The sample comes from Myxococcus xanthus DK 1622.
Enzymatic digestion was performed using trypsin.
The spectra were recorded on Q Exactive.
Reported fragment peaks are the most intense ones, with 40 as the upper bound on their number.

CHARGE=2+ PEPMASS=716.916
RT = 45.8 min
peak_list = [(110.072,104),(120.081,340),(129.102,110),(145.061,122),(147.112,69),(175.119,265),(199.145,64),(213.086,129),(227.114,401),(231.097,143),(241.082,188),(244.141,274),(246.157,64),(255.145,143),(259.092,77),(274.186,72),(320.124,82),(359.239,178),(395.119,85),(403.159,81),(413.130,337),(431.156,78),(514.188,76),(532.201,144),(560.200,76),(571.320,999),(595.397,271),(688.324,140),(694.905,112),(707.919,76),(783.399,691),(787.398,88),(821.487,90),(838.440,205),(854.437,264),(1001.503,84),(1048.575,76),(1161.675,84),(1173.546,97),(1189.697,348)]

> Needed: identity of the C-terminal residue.
R, that is, arginine.

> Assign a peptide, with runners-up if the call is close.
SRPIGTPEPLLPR
Match confidence: 99%

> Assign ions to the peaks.
227.114: b2-NH3, 1189.697: y11, 244.141: b2, 595.397: y5, 175.119: y1, 838.440: b8, 255.145: y2-NH3, 821.487: y7, 1161.675: b11, 1048.575: b10, 707.919: precursor-H2O 2+
Another precursor seems to contribute: EEDGFAPDPDAIR (2+, m/z 716.32): 259.092: b2, 359.239: y3, 571.320: y5, 783.399: y7, 854.437: y8, 1001.503: y9, 1173.546: y11